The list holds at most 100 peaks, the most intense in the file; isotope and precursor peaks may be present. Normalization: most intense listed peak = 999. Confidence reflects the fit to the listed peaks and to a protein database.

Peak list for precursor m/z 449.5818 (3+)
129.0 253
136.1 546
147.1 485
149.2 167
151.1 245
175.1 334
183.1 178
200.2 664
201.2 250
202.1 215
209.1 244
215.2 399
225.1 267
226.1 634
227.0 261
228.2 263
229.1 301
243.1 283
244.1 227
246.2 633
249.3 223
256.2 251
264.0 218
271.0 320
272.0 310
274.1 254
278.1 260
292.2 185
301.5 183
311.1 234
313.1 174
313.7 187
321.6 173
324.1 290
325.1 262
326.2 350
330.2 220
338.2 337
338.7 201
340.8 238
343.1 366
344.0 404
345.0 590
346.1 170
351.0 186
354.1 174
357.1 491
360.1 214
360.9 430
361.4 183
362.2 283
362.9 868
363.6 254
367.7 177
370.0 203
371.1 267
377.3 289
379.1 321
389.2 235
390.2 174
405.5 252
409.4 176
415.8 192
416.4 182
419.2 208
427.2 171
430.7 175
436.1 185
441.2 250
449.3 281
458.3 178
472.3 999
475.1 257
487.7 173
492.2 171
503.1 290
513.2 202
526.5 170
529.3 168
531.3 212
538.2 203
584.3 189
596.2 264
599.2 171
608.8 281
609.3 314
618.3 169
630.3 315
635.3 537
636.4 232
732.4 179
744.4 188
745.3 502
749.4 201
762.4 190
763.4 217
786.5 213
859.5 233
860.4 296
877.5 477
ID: IENINKYPEVK, 99%
Mods: none
Calculated monoisotopic mass: 1345.7242 Da
Explained intensity: 21%
Backbone bonds with an ion: 8 of 10
Protein: Fungal lipase-type domain-containing protein (Tery_3825, Q10Y05)
Location: 332-342
Precursor neutral mass: 1345.724 Da
Peak identities:
  147.1 y1
  246.2 y2
  472.3 y4
  635.3 y5
  763.4 y6
  877.5 y7
  243.1 b2
  357.1 b3
  584.3 b5
  228.2 y2-H2O
  225.1 b2-H2O
  215.2 a2
  136.1 Y immonium
  636.4 y5 isotope

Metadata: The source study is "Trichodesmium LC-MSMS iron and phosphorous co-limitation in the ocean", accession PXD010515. The sample under study is from Trichodesmium erythraeum IMS101. Conditions of this sample: strain: IMS101. Protease: trypsin. The instrument was Orbitrap Fusion. Low-resolution MS/MS; allow 0.5 m/z on fragment masses.